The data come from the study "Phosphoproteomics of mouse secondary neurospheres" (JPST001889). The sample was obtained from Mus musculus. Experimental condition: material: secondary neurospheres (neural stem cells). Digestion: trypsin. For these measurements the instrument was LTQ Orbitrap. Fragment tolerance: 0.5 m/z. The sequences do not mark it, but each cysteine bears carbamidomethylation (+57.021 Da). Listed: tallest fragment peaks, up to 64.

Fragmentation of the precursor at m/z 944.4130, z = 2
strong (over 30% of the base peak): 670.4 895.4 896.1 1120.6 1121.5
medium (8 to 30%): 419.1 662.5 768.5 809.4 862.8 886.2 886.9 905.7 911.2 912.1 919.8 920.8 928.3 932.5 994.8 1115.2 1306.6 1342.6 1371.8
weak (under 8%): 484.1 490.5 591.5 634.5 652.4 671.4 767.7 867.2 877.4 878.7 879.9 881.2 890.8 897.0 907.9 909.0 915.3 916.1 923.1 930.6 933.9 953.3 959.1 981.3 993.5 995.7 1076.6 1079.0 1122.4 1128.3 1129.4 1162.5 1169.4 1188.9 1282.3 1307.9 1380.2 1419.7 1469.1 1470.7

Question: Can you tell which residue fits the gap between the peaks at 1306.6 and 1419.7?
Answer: Observed 113.1, residue mass 113.1, matched to leucine or isoleucine (L/I).

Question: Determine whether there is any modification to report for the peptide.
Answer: Yes. Reportable: phosphorylation on S2.

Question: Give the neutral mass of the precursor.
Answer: The calculation (m/z − 1.00728) × 2 returns 1886.811 Da.

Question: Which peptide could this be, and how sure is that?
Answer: AS(ph)DDLGEPDVFATAPFR (confidence 99%)

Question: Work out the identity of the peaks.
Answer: 895.4: precursor-H3PO4++; 1120.6: y10; 670.4: b7-H3PO4; 1121.5: y10 M+1; 1371.8: b14-H3PO4; 1306.6: y12; 662.5: y6; 419.1: y3; 809.4: y7; 484.1: b5-H3PO4; 671.4: b7-H3PO4 M+1; 1128.3: b11-H3PO4; 909.0: y16++; 1419.7: y13; 981.3: b10-H3PO4

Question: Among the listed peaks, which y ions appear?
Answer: y3, y6, y7, y10, y12, y13 and y16.

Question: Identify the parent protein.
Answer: Uncharacterized protein FLJ45252 homolog (Q6PIU9), residues 114 to 130; number of other genes with the same peptide: 1.

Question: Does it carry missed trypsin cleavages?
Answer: There are none.